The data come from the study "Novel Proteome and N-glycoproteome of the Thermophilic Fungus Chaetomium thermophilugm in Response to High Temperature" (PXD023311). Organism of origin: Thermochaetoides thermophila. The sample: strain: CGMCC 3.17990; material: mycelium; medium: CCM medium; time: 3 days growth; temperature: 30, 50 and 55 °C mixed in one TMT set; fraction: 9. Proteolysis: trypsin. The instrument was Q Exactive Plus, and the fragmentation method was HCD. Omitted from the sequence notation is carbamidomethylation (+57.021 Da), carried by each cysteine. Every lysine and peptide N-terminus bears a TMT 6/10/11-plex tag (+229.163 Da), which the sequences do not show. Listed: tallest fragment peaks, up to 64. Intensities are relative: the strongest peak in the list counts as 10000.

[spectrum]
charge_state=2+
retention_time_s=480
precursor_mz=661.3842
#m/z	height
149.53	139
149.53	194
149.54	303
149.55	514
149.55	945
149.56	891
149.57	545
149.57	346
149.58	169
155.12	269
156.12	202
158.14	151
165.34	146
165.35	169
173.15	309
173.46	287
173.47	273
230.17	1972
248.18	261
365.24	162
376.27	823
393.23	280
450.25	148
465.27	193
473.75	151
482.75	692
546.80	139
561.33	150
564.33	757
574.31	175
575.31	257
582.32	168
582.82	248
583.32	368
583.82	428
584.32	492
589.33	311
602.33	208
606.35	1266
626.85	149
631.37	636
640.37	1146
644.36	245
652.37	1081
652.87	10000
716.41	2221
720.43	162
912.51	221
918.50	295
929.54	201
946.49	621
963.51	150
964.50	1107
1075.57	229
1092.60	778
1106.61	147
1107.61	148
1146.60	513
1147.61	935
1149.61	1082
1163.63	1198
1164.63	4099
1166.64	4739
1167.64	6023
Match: YGRPNEK - fairly high, 85%
Modified residues: only the fixed ones
Theoretical neutral mass: 1320.7556 Da
Share of listed intensity explained: 38%
Bonds covered: 4 of 6
Organism: Chaetomium thermophilum
Neutral mass: 1320.754 Da
Stretches of unproven order: P4-E6
Peak assignments:
230.17: cleaved tag
365.24: a1
376.27: y1
393.23: b1
450.25: b2
465.27: y6++
473.75: b6++
589.33: b3-NH3
602.33: y3-NH3
606.35: b3
652.37: precursor-H2O++
652.87: precursor-NH3++
716.41: y4
912.51: y6-NH3
918.50: a6
929.54: y6
946.49: b6